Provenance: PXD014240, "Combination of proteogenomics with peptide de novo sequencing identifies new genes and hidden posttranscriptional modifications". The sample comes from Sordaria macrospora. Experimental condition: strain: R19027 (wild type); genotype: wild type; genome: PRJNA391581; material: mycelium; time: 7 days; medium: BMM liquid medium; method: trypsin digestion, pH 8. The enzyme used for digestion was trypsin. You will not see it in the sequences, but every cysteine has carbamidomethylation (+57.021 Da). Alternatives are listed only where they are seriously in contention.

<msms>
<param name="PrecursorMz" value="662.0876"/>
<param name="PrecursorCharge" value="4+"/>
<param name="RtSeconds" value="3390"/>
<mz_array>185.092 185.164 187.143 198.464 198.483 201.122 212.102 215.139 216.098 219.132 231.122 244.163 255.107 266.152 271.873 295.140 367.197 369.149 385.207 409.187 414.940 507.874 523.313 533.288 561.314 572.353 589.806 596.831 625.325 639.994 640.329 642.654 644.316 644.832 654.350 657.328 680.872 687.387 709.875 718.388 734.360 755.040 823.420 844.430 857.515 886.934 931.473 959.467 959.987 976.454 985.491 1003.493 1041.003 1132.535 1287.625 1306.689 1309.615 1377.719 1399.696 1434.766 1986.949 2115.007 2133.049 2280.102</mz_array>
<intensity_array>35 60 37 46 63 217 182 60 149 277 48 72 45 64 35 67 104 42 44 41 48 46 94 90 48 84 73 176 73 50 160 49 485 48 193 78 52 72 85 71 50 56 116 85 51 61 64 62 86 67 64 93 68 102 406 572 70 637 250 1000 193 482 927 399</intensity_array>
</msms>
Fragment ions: 219.132 (y2 +VT); 523.313 (b4); 561.314 (b10²⁺); 596.831 (b11²⁺ +A); 1306.689 (b12 +N); 1377.719 (b13 +A); 1434.766 (b14 +G); 823.420 (b16²⁺ +PN); 959.467 (b19²⁺ +TNG); 639.994 (b19³⁺); 2133.049 (b21 +SQ); 2280.102 (b22 +F); 201.122 (y2-H2O); 680.872 (b13-NH3²⁺); 1986.949 (b20-H2O); 2115.007 (b21-H2O); 212.102 (internal-PN); 216.098 (internal-NT)
Peptide call: KHTRPGLLSMANAGPNTNGSQFFVT
Est. probability: 90%
Mods: none
Precursor error: +1.2 ppm
Explained intensity: 58%
Bond coverage: 11 of 24
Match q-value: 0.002
Protein's organism: Sordaria macrospora
Termini: one end was not made by the enzyme
Order not fixed by the main ion series: K1-R4, P5-M10, P15-N16, T17-G19, S20-Q21, V24-T25